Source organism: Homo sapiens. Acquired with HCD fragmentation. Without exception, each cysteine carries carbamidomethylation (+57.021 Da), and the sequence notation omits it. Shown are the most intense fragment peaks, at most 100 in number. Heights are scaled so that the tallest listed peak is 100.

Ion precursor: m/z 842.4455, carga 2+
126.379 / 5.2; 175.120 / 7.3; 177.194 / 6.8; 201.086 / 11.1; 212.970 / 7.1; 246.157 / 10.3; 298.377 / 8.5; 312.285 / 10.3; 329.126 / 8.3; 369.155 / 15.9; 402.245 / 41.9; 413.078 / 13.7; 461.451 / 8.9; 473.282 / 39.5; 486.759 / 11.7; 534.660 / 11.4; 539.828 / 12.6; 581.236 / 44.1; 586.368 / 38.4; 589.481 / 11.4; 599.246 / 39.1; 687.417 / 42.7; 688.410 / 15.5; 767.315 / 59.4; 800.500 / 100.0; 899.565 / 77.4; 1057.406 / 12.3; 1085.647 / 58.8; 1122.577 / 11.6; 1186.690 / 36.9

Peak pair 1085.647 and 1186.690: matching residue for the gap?
Peak-to-peak difference 101.043; matches threonine (T), residue mass 101.048.

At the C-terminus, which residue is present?
Arginine, i.e. R.

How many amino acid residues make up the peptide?
It has 15 residues.

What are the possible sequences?
[Gln->pyro-Glu]-QWAETWVLTLAGVAR [very high, 99%]

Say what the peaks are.
800.500 → y8
899.565 → y9
767.315 → b6-H2O
1085.647 → y10
581.236 → b5-H2O
687.417 → y7
402.245 → y4
473.282 → y5
599.246 → b5
586.368 → y6
1186.690 → y11
369.155 → b3
201.086 → AE internal
246.157 → y2
175.120 → y1

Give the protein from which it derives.
Protein MON2 homolog (MON2, Q7Z3U7), residues 1110 to 1124.

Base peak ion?
The annotation at m/z 800.500 is y8, which stands for the last 8 residues (LTLAGVAR), charge 1+.